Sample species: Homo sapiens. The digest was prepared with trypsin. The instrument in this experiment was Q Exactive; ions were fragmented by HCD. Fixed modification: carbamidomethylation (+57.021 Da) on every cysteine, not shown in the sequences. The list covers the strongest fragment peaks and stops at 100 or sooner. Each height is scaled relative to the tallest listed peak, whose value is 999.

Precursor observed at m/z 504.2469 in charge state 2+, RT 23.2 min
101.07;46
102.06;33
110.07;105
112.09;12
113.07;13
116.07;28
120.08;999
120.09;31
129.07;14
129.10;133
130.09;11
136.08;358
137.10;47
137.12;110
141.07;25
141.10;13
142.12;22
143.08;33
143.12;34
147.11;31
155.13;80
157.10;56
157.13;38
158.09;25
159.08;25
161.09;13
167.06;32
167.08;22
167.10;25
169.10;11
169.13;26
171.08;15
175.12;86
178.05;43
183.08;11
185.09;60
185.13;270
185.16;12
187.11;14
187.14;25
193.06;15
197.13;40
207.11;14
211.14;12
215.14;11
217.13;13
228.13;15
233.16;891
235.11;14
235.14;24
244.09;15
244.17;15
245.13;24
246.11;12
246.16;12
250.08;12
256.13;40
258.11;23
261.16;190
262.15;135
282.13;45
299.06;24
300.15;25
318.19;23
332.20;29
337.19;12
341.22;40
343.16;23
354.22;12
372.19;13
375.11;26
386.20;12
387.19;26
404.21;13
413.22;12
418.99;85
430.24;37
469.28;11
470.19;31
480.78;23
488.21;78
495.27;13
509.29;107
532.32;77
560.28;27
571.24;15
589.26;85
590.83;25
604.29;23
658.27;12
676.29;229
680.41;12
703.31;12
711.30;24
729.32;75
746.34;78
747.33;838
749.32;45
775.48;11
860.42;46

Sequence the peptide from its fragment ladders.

A precursor at m/z 504.2469 with charge 2+ means a neutral mass of 1006.479 Da.

Take water plus a proton (19.018) as the start and read the y series from the C-terminus:
y1 185.13: +166.11 = R(+10.01)
y2 300.15: +115.02 = D
y4 488.21: +188.06 = a gap consistent with G + M, or S + T
y5 589.26: +101.05 = T
y6 676.29: +87.03 = S
y7 747.33: +71.04 = A
y8 860.42: +113.09 = L/I
What remains between the final y ion and the whole peptide (MH+)? 147.07 = F

b series read N-terminus first; origin at a proton (1.007):
b2 261.16: +260.15 = a gap consistent with F + L/I
b3 332.20: +71.04 = A

These steps get as far as FLAST<188.06>DR[Label:13C(6)15N(4)], leaving the gaps open. Read L as L or I.

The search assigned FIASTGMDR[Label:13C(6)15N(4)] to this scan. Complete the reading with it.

The gap of 188.06 is GM, calculated 188.062.
Peptide mass: 1006.478 Da (calculated).

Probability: 99%
Ions assigned: 120.08 [imm. F], 233.16 [a2], 747.33 [y7], 185.13 [y1], 676.29 [y6], 261.16 [b2], 589.26 [y5], 488.21 [y4], 729.32 [y7-H2O], 860.42 [y8], 332.20 [b3], 159.08 [int(AS)], 141.07 [int(AS-H2O)], 300.15 [y2], 246.11 [int(STG)]